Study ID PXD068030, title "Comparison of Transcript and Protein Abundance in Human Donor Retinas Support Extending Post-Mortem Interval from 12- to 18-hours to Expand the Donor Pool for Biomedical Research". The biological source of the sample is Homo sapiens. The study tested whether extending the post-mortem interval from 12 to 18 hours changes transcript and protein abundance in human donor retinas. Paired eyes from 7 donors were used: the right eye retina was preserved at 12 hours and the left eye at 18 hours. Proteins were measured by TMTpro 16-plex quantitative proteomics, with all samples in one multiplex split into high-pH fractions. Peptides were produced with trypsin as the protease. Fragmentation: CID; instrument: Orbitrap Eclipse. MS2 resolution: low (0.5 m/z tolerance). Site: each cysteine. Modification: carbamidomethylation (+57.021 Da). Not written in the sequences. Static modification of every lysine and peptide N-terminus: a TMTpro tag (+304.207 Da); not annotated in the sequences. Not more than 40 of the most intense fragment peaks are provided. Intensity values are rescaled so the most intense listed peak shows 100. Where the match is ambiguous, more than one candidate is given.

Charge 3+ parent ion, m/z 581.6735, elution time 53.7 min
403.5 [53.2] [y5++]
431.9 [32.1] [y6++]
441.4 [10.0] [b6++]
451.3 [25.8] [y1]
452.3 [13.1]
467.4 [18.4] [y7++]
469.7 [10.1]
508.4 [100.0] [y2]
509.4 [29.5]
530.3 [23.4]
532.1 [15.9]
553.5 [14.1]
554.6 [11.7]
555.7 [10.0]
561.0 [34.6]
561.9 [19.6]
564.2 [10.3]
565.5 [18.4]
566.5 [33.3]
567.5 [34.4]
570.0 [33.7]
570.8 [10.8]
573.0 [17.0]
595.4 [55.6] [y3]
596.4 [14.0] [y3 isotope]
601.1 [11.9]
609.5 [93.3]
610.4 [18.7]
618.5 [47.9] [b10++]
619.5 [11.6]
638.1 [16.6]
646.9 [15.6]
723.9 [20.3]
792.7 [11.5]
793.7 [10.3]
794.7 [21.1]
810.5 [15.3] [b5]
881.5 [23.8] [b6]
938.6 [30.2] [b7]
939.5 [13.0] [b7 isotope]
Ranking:
  FGGSR(cit)AGPLSGK	0.90
Formula: C65[13C]14H129N17[15N]4O22
Calculated monoisotopic mass: 1741.9972 Da
Explained intensity: 43%
From protein: Probable ATP-dependent RNA helicase DDX5 (DDX5, P17844)
Protein positions: 21-32
Neutral mass: 1741.999 Da